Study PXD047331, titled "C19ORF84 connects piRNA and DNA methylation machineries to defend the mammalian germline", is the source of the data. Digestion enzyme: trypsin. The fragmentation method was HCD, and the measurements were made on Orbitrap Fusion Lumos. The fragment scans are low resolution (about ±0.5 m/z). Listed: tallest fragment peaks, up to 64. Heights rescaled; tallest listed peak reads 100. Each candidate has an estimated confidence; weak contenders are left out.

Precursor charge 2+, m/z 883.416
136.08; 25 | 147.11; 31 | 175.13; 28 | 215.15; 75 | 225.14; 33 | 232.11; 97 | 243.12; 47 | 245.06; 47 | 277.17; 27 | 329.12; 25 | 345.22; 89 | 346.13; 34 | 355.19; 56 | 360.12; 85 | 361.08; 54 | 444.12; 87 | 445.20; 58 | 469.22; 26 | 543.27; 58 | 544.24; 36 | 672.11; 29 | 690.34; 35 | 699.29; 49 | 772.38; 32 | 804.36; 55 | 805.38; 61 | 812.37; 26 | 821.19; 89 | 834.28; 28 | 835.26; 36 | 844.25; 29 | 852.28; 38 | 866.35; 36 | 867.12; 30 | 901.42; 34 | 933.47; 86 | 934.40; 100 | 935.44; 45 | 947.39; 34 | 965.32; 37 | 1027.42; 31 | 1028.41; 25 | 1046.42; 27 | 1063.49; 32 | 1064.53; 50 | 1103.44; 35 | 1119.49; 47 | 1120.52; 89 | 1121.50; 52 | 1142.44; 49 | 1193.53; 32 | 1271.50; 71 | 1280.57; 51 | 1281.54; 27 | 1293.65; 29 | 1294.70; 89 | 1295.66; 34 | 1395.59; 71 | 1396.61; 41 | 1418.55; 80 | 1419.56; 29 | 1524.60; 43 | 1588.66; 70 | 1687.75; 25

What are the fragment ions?
232.11  y2
345.22  y3
444.12  y4
933.47  y8
215.15  a2
543.27  y5
804.36  y7
243.12  b2
1119.49  y9
690.34  y6
225.14  b2-H2O
175.13  y1
469.22  b4-H2O

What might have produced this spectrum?
  ELEDC[Carbamidomethyl]WENFVVLGR (prob. 99%)

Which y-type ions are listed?
y1, y2, y3, y4, y5, y6, y7, y8 and y9.

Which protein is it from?
Zinc finger CCHC domain-containing protein 3 (Zcchc3, Q8BPK2), residues 231 to 244.